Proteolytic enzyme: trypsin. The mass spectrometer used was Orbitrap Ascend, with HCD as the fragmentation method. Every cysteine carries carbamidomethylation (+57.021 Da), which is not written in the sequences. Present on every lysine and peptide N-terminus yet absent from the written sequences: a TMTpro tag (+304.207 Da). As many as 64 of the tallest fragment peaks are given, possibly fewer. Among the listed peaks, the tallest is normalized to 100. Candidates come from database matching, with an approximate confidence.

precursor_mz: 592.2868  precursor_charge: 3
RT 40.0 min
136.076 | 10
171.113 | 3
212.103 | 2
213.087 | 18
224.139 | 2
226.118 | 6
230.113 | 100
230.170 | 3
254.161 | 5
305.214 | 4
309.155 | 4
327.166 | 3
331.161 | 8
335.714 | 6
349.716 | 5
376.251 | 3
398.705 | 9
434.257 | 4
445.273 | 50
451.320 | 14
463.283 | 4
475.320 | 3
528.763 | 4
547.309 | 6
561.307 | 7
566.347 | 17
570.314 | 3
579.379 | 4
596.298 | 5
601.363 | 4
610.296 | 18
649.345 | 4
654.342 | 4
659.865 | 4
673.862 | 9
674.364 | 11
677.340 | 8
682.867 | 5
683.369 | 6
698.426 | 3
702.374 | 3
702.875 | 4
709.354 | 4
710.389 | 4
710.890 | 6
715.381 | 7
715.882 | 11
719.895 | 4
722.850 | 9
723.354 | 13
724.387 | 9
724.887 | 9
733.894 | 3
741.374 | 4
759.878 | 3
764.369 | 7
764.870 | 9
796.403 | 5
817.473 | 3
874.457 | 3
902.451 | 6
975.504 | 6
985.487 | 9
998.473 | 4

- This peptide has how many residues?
  It contains 12 residues.

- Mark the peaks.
  230.113 (y2), 331.161 (y3), 376.251 (b1), 796.403 (b4), 398.705 (b4^2), 528.763 (b6^2), 610.296 (b7^2), 722.850 (b9^2), 212.103 (y2-18), 213.087 (y2-17), 445.273 (b2-98), 698.426 (b4-98), 349.716 (b4-98^2), 561.307 (b7-98^2), 673.862 (b9-98^2), 724.387 (b10-98^2), 764.369 (b10-18^2), 226.118 (internal PQ), 254.161 (internal PR), 309.155 (internal PQT-18), 327.166 (internal PQT), 677.340 (internal PRPYY), 136.076 (Y immonium), 305.214 (whole tag), 674.364 (b9-98^2+i), 723.354 (b9^2+i), 724.887 (b10-98^2+i), 764.870 (b10-18^2+i)

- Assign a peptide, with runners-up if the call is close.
  AS[+79.9663]PRPYYPQTPN (very high, 99%)

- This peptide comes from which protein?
  Nuclear receptor coactivator 6 (NCOA6, Q14686), residues 1215 to 1226.